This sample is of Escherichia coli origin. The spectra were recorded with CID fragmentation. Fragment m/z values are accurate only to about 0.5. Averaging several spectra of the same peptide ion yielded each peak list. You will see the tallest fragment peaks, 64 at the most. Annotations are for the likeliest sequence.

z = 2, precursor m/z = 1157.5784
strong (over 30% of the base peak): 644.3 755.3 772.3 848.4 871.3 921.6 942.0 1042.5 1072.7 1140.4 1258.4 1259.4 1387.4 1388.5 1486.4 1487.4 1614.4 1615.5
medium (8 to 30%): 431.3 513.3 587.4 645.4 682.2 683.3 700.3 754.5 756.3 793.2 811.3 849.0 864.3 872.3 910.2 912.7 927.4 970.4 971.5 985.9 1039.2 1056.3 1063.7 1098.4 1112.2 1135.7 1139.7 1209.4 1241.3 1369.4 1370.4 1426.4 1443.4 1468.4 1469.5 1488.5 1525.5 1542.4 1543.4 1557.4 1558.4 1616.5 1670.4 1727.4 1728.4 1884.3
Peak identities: 644.3 -> y6+, 772.3 -> y7+, 871.3 -> y8+, 970.4 -> y9+, 1098.4 -> y10+, 1258.4 -> y11+, 1387.4 -> y12+, 1486.4 -> y13+, 1557.4 -> y14+, 1614.4 -> y15+, 864.3 -> y16++, 921.6 -> y17++, 985.9 -> y18++, 1042.5 -> y19++, 700.3 -> b6+, 927.4 -> b9+, 1056.3 -> b10+, 1443.4 -> b13+, 1542.4 -> b14+, 1670.4 -> b15+, 1241.3 -> y11-NH3+, 1369.4 -> y12-H2O+, 1370.4 -> y12-NH3+, 682.2 -> b6-H2O+, 683.3 -> b6-NH3+, 811.3 -> b8-NH3+, 910.2 -> b9-NH3+, 1039.2 -> b10-NH3+, 1426.4 -> b13-NH3+, 1525.5 -> b14-NH3+, 1727.4 -> b16+ or y16+, 645.4 -> y6+ M+1, 872.3 -> y8+ M+1, 971.5 -> y9+ M+1, 1259.4 -> y11+ M+1, 1388.5 -> y12+ M+1, 1487.4 -> y13+ M+1, 1543.4 -> b14+ M+1, 1558.4 -> y14+ M+1, 1615.5 -> y15+ M+1
Best hit: TELENLGAVEC(cam)QVVQGGVHFK (prob. 99%)
Protein: Ribosomal RNA large subunit methyltransferase K/L (rlmL, P75864); Taxon: Escherichia coli; Order taken from the database: T1-E2, G16-K21